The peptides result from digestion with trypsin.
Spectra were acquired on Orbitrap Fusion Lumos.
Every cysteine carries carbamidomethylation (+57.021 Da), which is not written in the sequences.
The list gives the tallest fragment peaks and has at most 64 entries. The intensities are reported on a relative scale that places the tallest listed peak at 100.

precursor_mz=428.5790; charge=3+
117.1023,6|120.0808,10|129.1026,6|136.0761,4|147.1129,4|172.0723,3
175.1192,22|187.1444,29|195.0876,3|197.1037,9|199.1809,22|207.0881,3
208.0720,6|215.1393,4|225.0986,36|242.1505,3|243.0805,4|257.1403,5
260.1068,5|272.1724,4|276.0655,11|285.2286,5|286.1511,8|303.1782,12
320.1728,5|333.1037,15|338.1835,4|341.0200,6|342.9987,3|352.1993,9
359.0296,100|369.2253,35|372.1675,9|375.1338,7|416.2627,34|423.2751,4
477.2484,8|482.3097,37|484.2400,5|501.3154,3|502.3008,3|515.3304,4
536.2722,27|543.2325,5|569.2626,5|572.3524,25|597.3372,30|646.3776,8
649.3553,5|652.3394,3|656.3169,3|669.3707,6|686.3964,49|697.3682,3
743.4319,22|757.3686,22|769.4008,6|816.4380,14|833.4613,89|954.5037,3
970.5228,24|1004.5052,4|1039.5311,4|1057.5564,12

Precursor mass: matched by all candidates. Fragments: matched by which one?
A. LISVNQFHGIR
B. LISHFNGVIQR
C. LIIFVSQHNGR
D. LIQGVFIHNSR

B
Matched b and y fragment ions: 3 for A, 10 for B, 2 for C and 2 for D.

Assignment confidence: 99%
Fragment annotation: 120.0808 is immonium F | 175.1192 is y1 | 199.1809 is a2 | 286.1511 is y2-NH3 | 303.1782 is y2 | 320.1728 is int(ISH-H2O) | 338.1835 is int(ISH) | 372.1675 is int(SHF) | 416.2627 is y3 | 477.2484 is y8-NH3++ | 515.3304 is y4 | 572.3524 is y5 | 669.3707 is y6-NH3 | 686.3964 is y6 | 769.4008 is b7 | 816.4380 is y7-NH3 | 833.4613 is y7 | 970.5228 is y8 | 1057.5564 is y9